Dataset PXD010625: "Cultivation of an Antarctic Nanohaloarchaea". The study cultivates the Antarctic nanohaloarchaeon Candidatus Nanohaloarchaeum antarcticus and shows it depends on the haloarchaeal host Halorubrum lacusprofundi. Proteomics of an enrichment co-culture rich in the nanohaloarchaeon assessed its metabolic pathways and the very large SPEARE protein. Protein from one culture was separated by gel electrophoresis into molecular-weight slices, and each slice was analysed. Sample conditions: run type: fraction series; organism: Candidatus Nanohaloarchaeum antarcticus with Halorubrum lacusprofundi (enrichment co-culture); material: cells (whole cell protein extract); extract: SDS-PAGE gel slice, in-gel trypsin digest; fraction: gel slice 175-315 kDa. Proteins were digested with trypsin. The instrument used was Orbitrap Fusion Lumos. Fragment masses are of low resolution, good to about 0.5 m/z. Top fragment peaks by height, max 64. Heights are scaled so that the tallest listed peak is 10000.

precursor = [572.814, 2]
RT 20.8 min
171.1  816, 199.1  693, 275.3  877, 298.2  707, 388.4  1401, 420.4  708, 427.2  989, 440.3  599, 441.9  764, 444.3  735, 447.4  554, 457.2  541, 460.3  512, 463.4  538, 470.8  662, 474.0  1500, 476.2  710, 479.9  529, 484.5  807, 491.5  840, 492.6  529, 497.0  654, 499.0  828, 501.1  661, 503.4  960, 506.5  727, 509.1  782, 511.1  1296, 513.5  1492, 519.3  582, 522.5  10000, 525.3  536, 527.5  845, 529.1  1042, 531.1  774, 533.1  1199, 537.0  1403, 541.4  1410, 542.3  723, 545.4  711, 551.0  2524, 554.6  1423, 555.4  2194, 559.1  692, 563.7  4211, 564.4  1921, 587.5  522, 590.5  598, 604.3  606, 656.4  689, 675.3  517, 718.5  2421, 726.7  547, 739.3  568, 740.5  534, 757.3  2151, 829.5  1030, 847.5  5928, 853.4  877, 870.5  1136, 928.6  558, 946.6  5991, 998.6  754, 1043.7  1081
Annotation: 275.3 [y2 +KK] | 388.4 [y3 +I] | 503.4 [y4 +D] | 718.5 [y6 +NT] | 847.5 [y7 +E] | 946.6 [y8 +V] | 474.0 [y8 2+] | 1043.7 [y9 +P] | 522.5 [y9 2+] | 199.1 [b2 +TP] | 298.2 [b3 +V] | 427.2 [b4 +E] | 541.4 [b5 +N] | 757.3 [b7 +TD] | 870.5 [b8 +I] | 998.6 [b9 +K] | 829.5 [y7-H2O] | 928.6 [y8-H2O] | 513.5 [y9-H2O 2+] | 739.3 [b7-H2O] | 853.4 [b8-NH3] | 171.1 [a2] | 563.7 [p-H2O 2+]
Peptide: TPVENTDIKK, probability 0.99
Calculated mass: 1143.6136 Da | Observed mass: 1143.613 Da